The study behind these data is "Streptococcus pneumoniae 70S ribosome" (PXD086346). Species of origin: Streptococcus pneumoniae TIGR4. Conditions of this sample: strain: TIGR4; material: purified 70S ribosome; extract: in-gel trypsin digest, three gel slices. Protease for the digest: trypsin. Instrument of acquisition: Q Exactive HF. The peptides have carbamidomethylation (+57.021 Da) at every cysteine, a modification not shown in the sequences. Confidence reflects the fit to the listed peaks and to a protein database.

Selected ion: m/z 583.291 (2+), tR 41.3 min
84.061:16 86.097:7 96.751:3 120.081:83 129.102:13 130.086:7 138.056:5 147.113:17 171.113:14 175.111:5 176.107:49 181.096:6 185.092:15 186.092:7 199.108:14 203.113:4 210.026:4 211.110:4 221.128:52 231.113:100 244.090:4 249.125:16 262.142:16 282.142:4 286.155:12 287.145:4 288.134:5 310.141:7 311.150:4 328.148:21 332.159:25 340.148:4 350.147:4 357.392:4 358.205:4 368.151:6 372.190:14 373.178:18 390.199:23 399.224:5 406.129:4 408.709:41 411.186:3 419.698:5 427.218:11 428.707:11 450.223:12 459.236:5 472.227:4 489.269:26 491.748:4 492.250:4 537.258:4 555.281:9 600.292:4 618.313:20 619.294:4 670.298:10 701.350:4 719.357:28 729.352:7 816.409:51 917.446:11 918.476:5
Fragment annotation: y1 = 147.11 | y2 = 262.14 | y3 = 390.20 | y4 = 489.27 | y5 = 618.31 | y6 = 719.36 | y7 = 816.41 | y7++ = 408.71 | y8 = 917.45 | y8++ = 459.24 | b2 = 249.13 | y1-H2O = 129.10 | y1-NH3 = 130.09 | y3-H2O = 372.19 | y3-NH3 = 373.18 | y5-H2O = 600.29 | y6-H2O = 701.35 | y8-H2O++ = 450.22 | b2-H2O = 231.11 | b3-H2O = 332.16 | a2 = 221.13 | internal TP-CO = 171.11 | internal TP-H2O = 181.10 | internal TP = 199.11 | internal PTE-H2O = 310.14 | internal PTE = 328.15 | internal PTEV = 427.22 | internal PTEVQ = 555.28 | immonium F = 120.08
Proposed sequence: FTTPTEVQDK
Match confidence: 0.99
Monoisotopic mass: 1164.5663 Da; Intensity explained: 73%; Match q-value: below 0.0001; Protein: DEAD-box ATP-dependent RNA helicase CshB (cshB, A0A0H2UPE7); Location: 21-30; Protein's organism: Streptococcus pneumoniae; Neutral mass: 1164.567 Da; Residues the ladder does not order: F1-T2